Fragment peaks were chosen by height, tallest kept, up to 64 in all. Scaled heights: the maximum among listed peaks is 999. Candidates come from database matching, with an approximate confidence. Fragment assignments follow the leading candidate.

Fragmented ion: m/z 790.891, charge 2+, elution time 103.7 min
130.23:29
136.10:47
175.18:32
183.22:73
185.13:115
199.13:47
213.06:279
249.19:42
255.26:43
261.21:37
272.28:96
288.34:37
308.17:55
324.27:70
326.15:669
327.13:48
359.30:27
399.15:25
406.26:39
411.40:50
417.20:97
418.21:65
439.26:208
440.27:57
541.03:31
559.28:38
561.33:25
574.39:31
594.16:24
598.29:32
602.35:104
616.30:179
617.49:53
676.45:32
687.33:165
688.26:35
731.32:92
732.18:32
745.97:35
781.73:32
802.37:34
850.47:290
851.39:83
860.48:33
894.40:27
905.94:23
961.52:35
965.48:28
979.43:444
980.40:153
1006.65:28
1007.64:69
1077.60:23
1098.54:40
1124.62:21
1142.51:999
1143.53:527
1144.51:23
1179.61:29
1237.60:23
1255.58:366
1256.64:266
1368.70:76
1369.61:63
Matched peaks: 175.18 is y1+ +R; 272.28 is y2+ +P; 559.28 is y4+ +TW; 616.30 is y5+ +G; 687.33 is y6+ +A; 850.47 is y7+ +Y; 979.43 is y8+ +E; 1142.51 is y9+ +Y; 1255.58 is y10+ +L; 1368.70 is y11+ +L; 213.06 is b2+ +DP; 326.15 is b3+ +L; 439.26 is b4+ +L; 602.35 is b5+ +Y; 731.32 is b6+ +E; 894.40 is b7+ +Y; 965.48 is b8+ +A; 598.29 is y5-H2O+; 961.52 is y8-H2O+; 1124.62 is y9-H2O+; 1237.60 is y10-H2O+; 308.17 is b3-H2O+; 185.13 is a2+; 574.39 is a5+; 417.20 is y7-H2O++ or y7-NH3++; 136.10 is immonium Y; 617.49 is y5+ isotope; 688.26 is y6+ isotope; 732.18 is b6+ isotope; 851.39 is y7+ isotope; 980.40 is y8+ isotope; 1143.53 is y9+ isotope; 1256.64 is y10+ isotope; 1369.61 is y11+ isotope
Top candidate: DPLLYEYAGTWPR (0.99)
Mods: none
Monoisotopic mass: 1579.7671 Da
Backbone bonds with an ion: 10 of 12
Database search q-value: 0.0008
Precursor neutral mass: 1579.767 Da
Specificity: one end was not made by the enzyme
Stretches of unproven order: D1-P2, T10-W11

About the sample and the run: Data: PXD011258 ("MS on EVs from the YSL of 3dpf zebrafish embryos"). Sample: Danio rerio. Conditions of this sample: material: extracellular vesicles. The protease used was trypsin. Spectra from LTQ Orbitrap, fragmentation method HCD. Fragments were measured at unit resolution, so match them within 0.5 m/z.